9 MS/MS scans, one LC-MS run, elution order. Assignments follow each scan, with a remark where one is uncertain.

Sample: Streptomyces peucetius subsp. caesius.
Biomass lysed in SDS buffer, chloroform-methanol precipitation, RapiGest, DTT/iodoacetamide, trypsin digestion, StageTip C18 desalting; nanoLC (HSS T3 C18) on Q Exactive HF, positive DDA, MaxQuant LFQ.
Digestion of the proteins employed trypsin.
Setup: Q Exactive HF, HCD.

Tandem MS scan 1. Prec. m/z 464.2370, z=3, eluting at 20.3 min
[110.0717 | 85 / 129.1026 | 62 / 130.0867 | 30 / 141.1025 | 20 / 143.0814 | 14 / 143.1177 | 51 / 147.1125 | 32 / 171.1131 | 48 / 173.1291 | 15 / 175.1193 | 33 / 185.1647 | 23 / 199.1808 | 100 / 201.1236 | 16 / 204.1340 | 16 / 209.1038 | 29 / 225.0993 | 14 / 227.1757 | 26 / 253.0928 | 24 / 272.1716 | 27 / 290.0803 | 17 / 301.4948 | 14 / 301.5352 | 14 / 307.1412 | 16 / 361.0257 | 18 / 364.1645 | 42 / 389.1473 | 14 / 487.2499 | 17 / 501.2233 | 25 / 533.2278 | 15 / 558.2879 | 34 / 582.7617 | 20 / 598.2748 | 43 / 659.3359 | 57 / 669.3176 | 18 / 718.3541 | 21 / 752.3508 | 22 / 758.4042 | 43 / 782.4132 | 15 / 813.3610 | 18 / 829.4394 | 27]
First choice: LLVDHNTPH[Carbamidomethyl]C[Carbamidomethyl]K
Probability: 0.75
Peaks accounted for: 199.1808 -> a2 | 110.0717 -> immonium H | 129.1026 -> y1-H2O | 598.2748 -> y4 | 147.1125 -> y1 | 130.0867 -> y1-NH3 | 227.1757 -> b2 | 501.2233 -> y3 | 582.7617 -> y9++ | 813.3610 -> y6 | 307.1412 -> y2 | 533.2278 -> y8++

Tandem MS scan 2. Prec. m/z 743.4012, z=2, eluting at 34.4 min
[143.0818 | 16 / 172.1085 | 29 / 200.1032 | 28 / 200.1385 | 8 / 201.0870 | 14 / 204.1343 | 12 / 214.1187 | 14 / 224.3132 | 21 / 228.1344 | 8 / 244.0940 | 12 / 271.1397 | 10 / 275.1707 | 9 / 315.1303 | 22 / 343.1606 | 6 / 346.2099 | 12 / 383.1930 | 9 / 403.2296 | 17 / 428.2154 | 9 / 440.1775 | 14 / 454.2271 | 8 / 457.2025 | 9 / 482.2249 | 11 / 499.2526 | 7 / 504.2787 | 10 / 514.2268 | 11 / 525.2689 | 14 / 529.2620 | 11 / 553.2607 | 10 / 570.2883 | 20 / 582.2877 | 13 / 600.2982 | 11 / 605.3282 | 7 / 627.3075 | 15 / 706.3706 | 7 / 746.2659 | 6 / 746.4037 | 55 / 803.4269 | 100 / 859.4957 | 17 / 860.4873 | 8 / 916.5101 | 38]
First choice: unassigned

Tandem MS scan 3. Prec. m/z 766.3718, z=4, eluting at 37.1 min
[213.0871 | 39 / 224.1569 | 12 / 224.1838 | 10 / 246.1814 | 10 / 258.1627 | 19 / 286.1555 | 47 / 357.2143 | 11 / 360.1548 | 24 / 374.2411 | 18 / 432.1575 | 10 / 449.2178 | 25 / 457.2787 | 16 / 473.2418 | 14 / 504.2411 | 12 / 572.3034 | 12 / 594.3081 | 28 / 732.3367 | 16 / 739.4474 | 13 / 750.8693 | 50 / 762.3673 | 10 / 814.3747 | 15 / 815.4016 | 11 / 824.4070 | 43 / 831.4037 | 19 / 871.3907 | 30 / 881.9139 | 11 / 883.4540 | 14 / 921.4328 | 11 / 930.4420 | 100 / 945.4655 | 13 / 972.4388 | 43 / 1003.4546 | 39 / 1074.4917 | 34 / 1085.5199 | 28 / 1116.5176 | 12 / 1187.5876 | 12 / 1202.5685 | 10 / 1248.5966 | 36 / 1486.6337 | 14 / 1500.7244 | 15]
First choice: KATGVDC[Carbamidomethyl]VGDAKPDFPTDLEARDNDQVK selected as M+1
Probability: 0.99
Monoisotopic mass: 3060.4458 Da
Source protein: ABC transporter substrate-binding protein (OGH68_23870, A0ABY6IDD0)
Position in protein: 405-432
Peaks accounted for: 930.4420 -> y16++ | 750.8693 -> y13++ | 824.4070 -> y14++ | 213.0871 -> PD internal | 1003.4546 -> b10 | 1074.4917 -> b11 | 871.3907 -> b9-NH3 | 1085.5199 -> b21-H2O++ | 594.3081 -> y10++ | 360.1548 -> PDF internal | 831.4037 -> b8 | 374.2411 -> y3 | 732.3367 -> b7 | 457.2787 -> b5 | 1500.7244 -> y13 | 814.3747 -> b8-NH3 | 473.2418 -> y8++ | 945.4655 -> y8 | 1187.5876 -> y10 | 572.3034 -> b6 | 357.2143 -> y3-NH3 | 815.4016 -> y14-H2O++ | 921.4328 -> y16-H2O++ | 881.9139 -> y15++ | 246.1814 -> y2 | 1202.5685 -> b12 | 432.1575 -> GVDC[Carbamidomethyl] internal

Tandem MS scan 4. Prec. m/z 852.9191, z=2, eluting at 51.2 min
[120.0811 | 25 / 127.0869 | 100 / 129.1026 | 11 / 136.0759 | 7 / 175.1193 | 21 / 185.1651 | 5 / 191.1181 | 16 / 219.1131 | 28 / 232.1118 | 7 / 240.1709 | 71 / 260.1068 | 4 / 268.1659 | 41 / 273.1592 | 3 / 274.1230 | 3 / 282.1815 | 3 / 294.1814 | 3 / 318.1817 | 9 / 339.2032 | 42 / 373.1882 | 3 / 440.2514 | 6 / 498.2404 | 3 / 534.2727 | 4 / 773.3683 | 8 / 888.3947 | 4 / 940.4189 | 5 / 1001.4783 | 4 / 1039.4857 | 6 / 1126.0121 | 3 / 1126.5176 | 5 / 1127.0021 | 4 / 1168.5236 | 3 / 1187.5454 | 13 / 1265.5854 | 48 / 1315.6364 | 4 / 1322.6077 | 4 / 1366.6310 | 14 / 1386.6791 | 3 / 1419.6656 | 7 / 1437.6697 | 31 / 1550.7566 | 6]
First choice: [Carbamidomethyl]-PIATPEVYNEMLDR
Probability: 0.85
Monoisotopic mass: 1703.8189 Da
Peaks accounted for: 127.0869 -> a1 | 240.1709 -> a2 | 1265.5854 -> y10 | 339.2032 -> b3 | 268.1659 -> b2 | 1437.6697 -> y12 | 175.1193 -> y1 | 1366.6310 -> y11 | 1419.6656 -> y12-H2O | 136.0759 -> immonium Y | 1039.4857 -> y8 | 440.2514 -> b4 | 1550.7566 -> y13 | 940.4189 -> y7 | 534.2727 -> y4 | 1168.5236 -> y9

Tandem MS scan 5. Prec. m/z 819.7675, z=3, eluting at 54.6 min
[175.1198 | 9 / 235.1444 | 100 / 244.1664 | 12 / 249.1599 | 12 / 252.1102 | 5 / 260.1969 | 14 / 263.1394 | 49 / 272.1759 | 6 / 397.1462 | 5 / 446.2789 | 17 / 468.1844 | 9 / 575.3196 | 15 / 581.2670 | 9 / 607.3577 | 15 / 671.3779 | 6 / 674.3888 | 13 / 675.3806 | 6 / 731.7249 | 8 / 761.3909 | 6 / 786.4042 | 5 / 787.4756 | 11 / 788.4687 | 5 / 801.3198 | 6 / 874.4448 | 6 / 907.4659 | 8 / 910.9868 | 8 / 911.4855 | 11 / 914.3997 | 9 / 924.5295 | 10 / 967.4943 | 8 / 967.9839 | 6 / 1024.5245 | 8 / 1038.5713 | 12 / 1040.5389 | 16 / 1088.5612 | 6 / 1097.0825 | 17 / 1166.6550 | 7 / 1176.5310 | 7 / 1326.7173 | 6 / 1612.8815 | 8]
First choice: VYLGSDHAGFELKNHLVEWLK selected as M+2
Probability: 0.99
Monoisotopic mass: 2454.2696 Da
Source protein: Ribose-5-phosphate isomerase B (OGH68_11975, A0ABY6I576)
Position in protein: 3-23
Peaks accounted for: 235.1444 -> a2 | 263.1394 -> b2 | 446.2789 -> y3 | 1097.0825 -> y19++ | 1040.5389 -> y18++ | 575.3196 -> y4 | 260.1969 -> y2 | 674.3888 -> y5 | 1038.5713 -> y8 | 787.4756 -> y6 | 911.4855 -> y15++ iso1 | 924.5295 -> y7 | 731.7249 -> y19+++ | 1612.8815 -> y13 | 910.9868 -> y15++ | 1166.6550 -> y9 | 1176.5310 -> b11 | 1088.5612 -> y19-NH3++ | 252.1102 -> NH internal | 397.1462 -> GSDH internal

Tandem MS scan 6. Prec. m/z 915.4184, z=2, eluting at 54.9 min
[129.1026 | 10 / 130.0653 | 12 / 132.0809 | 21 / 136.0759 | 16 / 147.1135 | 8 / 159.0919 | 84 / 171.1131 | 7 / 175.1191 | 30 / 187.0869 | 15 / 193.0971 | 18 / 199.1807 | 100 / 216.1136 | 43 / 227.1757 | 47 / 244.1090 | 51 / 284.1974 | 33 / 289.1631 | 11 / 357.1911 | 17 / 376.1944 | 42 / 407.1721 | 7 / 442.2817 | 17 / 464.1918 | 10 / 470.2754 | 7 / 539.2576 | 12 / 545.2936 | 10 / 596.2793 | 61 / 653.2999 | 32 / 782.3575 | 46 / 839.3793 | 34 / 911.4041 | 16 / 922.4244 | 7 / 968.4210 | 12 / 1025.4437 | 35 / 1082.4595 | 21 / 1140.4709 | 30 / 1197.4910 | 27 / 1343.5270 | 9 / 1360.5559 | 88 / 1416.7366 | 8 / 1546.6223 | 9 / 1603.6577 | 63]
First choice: ILGWYD[Carbamidomethyl]NEWGYSNR
Probability: 0.65
Alternatives: ILGWYDNE[Carbamidomethyl]WGYSNR, 0.10
Peaks accounted for, assuming the first: 199.1807 -> a2 | 1360.5559 -> y10 | 159.0919 -> immonium W | 1603.6577 -> y12 | 596.2793 -> y5 | 244.1090 -> GW internal | 227.1757 -> b2 | 782.3575 -> y6 | 216.1136 -> GW-CO internal | 376.1944 -> y3 | 1025.4437 -> y8 | 284.1974 -> b3 | 175.1191 -> y1 | 1197.4910 -> y9 | 442.2817 -> a4 | 357.1911 -> LGW internal | 136.0759 -> immonium Y | 911.4041 -> y7 | 539.2576 -> y4 | 289.1631 -> y2 | 1546.6223 -> y11 | 1343.5270 -> y10-NH3 | 171.1131 -> LG internal | 470.2754 -> b4 | 407.1721 -> GWY internal

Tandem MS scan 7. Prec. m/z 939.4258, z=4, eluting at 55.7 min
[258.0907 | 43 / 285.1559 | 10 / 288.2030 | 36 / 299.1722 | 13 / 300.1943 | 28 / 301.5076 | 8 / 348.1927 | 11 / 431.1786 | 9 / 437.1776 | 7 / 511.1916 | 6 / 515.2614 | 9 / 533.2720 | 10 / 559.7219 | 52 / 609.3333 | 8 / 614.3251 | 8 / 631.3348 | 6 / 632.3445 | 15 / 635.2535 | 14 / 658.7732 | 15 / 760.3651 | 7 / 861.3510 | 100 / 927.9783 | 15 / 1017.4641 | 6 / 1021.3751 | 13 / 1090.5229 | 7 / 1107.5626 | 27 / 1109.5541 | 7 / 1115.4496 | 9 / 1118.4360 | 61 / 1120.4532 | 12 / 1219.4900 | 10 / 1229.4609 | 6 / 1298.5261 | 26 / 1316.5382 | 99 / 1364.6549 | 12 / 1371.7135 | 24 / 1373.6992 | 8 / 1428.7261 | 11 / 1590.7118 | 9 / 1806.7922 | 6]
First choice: SFLGQVMTSRPC[Carbamidomethyl]PQC[Carbamidomethyl]QGFGTVVPTPC[Carbamidomethyl]PEC[Carbamidomethyl]AGDGR selected as M+1
Probability: 0.90
Monoisotopic mass: 3752.6626 Da
Source protein: Chaperone protein DnaJ (dnaJ, A0ABY6I510)
Position in protein: 175-208
Peaks accounted for: 861.3510 -> y8 | 1316.5382 -> y12 | 1118.4360 -> y10 | 559.7219 -> y10++ | 258.0907 -> PC[Carbamidomethyl] internal | 300.1943 -> TVV internal | 1107.5626 -> b10 | 1298.5261 -> y12-H2O | 658.7732 -> y12++ | 632.3445 -> b6 | 635.2535 -> y6 | 1021.3751 -> y9 | 299.1722 -> LGQ internal | 1364.6549 -> b12 | 348.1927 -> b3 | 285.1559 -> GQV internal | 1219.4900 -> y11 | 533.2720 -> b5 | 431.1786 -> y8++ | 515.2614 -> b5-H2O | 614.3251 -> b6-H2O | 1090.5229 -> b10-NH3 | 511.1916 -> y9++

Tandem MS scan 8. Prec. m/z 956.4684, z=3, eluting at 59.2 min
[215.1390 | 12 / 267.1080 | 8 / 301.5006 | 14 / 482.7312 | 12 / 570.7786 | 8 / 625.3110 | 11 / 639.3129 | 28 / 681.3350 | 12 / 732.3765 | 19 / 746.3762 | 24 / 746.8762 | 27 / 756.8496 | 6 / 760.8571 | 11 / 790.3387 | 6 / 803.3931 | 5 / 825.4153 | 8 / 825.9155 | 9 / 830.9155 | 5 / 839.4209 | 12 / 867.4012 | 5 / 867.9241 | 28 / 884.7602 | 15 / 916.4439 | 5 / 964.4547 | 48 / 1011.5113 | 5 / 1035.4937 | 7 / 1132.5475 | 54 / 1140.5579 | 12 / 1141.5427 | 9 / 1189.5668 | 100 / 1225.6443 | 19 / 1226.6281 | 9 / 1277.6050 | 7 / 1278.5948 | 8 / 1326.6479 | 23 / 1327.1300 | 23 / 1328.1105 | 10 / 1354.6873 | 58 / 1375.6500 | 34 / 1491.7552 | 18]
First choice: TLPAELRESVEEHWGPAPGEMFLDR selected as M+1
Probability: 0.90
Monoisotopic mass: 2865.3756 Da
Peaks accounted for: 1189.5668 -> y11 | 1354.6873 -> b12 | 1132.5475 -> y10 | 964.4547 -> y8 | 1375.6500 -> y12 | 867.9241 -> b15++ | 746.8762 -> b13++ iso1 | 746.3762 -> b13++ | 1225.6443 -> b11 | 1491.7552 -> b13 | 884.7602 -> y23+++ | 215.1390 -> b2 | 839.4209 -> b14++ | 681.3350 -> y5 | 482.7312 -> y8++ | 267.1080 -> EH internal | 1035.4937 -> y9 | 756.8496 -> y13++ | 916.4439 -> b16++ | 867.4012 -> y7

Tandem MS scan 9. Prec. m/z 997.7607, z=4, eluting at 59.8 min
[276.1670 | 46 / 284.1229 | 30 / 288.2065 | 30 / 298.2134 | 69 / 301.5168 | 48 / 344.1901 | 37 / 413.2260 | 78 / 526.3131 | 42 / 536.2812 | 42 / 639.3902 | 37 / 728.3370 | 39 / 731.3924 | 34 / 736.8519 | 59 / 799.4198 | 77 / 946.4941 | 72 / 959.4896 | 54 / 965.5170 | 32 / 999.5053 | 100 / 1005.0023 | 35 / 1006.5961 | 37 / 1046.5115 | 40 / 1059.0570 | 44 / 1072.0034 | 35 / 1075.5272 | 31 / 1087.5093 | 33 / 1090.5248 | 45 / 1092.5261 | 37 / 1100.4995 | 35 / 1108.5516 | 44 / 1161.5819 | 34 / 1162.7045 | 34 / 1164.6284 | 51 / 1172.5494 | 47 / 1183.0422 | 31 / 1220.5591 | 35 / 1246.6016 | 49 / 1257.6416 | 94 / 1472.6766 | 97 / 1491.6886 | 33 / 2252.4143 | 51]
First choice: LLALGARPVDVGQTGTENWHVLADPEGNEFC[Carbamidomethyl]LLHTR selected as M+2
Probability: 0.90
Monoisotopic mass: 3984.9905 Da
Peaks accounted for: 1472.6766 -> y12 | 1257.6416 -> b24++ | 413.2260 -> y3 | 799.4198 -> y6 | 946.4941 -> y7 | 298.2134 -> b3 | 736.8519 -> y12++ | 1164.6284 -> b22++ | 1246.6016 -> y10 | 1172.5494 -> y9-NH3 | 276.1670 -> y2 | 526.3131 -> y4 | 728.3370 -> y12-NH3++ | 639.3902 -> y5 | 1006.5961 -> b10 | 1162.7045 -> b12 | 1075.5272 -> y8 | 284.1229 -> ADP internal